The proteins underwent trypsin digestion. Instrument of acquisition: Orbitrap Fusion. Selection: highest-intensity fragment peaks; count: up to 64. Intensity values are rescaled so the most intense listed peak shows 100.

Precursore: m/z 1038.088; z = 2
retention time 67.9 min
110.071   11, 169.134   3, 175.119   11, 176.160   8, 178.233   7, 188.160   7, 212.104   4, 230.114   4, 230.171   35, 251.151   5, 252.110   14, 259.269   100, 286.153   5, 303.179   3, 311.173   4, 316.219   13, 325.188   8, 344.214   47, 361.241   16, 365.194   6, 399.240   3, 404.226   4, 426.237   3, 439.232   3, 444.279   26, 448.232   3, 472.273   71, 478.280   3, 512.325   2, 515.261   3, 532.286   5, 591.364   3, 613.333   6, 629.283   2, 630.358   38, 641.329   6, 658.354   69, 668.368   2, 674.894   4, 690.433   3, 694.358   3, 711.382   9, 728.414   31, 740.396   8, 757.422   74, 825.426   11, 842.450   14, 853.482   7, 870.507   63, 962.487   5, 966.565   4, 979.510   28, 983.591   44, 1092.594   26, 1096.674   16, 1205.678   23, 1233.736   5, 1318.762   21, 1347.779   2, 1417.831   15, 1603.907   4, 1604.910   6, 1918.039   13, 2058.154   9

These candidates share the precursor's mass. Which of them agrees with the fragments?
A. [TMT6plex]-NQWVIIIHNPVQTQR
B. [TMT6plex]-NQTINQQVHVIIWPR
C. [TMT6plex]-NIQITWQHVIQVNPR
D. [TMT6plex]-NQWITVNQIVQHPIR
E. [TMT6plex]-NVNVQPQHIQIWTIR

Select A ([TMT6plex]-NQWVIIIHNPVQTQR). Ion matches (b and y): 21 for A, 4 for B, 3 for C, 6 for D and 3 for E.

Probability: 99%
Peak assignments: H immonium (110.071); y1 (175.119); int. NP (212.104); int. QT (230.114); cleaved tag (230.171); int. IH (251.151); int. HN (252.110); y2-NH3 (286.153); y2 (303.179); int. NPV (311.173); a1 (316.219); int. PVQ (325.188); b1 (344.214); int. IHN (365.194); int. WVI (399.240); y3 (404.226); int. PVQT (426.237); int. NPVQ (439.232); a2 (444.279); int. HNPV (448.232); b2 (472.273); int. IIHN (478.280); int. WVII (512.325); y4-NH3 (515.261); y4 (532.286); a3 (630.358); b3-NH3 (641.329); b3 (658.354); y6-NH3 (711.382); y6 (728.414); b4-NH3 (740.396); b4 (757.422); y7-NH3 (825.426); y7 (842.450); b5-NH3 (853.482); b5 (870.507); y8-NH3 (962.487); b6-NH3 (966.565); y8 (979.510); b6 (983.591); y9 (1092.594); b7 (1096.674); y10 (1205.678); b8 (1233.736); y11 (1318.762); b9 (1347.779); y12 (1417.831); y13 (1603.907); y13 13C (1604.910)